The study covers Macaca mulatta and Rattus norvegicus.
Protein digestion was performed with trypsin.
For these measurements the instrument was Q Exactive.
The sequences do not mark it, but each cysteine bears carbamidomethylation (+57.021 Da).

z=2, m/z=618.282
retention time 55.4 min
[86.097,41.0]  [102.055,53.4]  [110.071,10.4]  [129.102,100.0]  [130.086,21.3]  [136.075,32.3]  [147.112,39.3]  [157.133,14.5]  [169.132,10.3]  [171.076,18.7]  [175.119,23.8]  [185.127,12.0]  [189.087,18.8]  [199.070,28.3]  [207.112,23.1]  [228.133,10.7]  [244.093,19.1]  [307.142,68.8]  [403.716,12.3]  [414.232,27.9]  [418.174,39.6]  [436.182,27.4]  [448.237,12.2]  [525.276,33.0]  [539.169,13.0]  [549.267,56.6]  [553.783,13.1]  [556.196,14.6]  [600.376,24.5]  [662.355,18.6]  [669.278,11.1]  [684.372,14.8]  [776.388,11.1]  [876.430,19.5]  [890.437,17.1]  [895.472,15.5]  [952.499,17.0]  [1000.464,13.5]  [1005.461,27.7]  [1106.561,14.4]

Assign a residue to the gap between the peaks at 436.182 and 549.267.
The gap equals 113.085 and corresponds to leucine or isoleucine (L/I), which has a residue mass of 113.084.

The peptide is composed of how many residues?
Length: 10 residues.

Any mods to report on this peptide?
No, there is none to report.

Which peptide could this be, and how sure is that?
ESENNILECK
Posterior probability: 99%

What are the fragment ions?
ion	m/z
imm(L/I)	86.097
a1+	102.055
y1-H2O+	129.102
y1-NH3+	130.086
y1+	147.112
a2+	189.087
b2-H2O+	199.070
int NI	228.133
int EN	244.093
y2+	307.142
y3-H2O+	418.174
y3+	436.182
y4+	549.267
b5-H2O+	556.196
y5+	662.355
b6-H2O+	669.278
y6+	776.388
y7+	890.437

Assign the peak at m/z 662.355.
m/z 662.355 is identified as y5+, representing the last 5 residues (ILECK), charge 1+.

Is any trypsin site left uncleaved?
No site was missed.